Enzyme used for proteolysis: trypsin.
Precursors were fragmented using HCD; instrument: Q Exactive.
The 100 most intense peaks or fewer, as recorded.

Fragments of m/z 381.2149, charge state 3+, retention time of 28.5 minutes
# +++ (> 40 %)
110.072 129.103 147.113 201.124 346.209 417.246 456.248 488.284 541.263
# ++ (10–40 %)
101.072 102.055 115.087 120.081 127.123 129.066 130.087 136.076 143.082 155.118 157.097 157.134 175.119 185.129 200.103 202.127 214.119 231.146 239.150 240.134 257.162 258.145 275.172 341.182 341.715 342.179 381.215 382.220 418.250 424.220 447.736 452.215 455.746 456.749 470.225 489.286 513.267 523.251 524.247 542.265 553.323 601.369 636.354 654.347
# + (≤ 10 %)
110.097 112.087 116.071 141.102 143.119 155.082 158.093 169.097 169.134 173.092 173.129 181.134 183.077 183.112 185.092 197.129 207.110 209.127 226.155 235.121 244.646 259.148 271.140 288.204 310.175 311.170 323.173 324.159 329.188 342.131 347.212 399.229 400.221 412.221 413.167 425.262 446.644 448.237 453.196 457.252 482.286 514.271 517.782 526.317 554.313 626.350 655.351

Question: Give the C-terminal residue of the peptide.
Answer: Lysine, i.e. K.

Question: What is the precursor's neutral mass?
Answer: The expression (m/z − 1.00728) × 3 evaluates to 1140.623 Da.

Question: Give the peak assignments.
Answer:
| m/z | ion |
|---|---|
| 101.072 | immonium Q |
| 102.055 | immonium E |
| 115.087 | int AA-28 |
| 127.123 | a1 |
| 129.103 | y1-18 |
| 130.087 | y1-17 |
| 143.082 | int AA |
| 147.113 | y1 |
| 155.118 | b1 |
| 157.134 | int AL-28 |
| 185.129 | int AL |
| 200.103 | int AQ |
| 209.127 | y4^2 |
| 214.119 | int AAA |
| 226.155 | b2 |
| 244.646 | y5^2 |
| 257.162 | y2-18 |
| 258.145 | y2-17 |
| 259.148 | y2-17 isotope |
| 271.140 | int AAQ |
| 275.172 | y2 |
| 323.173 | b3-18 |
| 324.159 | b3-17 |
| 341.182 | b3 |
| 342.179 | int AAAQ |
| 346.209 | y3 |
| 347.212 | y3 isotope |
| 381.215 | precursor^3 |
| 400.221 | y4-17 |
| 417.246 | y4 |
| 418.250 | y4 isotope |
| 452.215 | b4-18 |
| 453.196 | b4-17 |
| 470.225 | b4 |
| 488.284 | y5 |
| 489.286 | y5 isotope |
| 513.267 | a5 |
| 514.271 | a5 isotope |
| 523.251 | b5-18 |
| 541.263 | b5 |
| 542.265 | b5 isotope |
| 601.369 | y6 |
| 626.350 | a6 |
| 654.347 | b6 |
| 655.351 | b6 isotope |

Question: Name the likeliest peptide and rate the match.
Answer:
* (+26)-KADEALAAAQK 90%

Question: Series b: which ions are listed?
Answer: b1, b2, b3, b4, b5 and b6.

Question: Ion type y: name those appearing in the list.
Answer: y1, y2, y3, y4, y5 and y6.

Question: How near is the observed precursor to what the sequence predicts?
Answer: Theory gives m/z 381.2119; the error is then +7.9 ppm.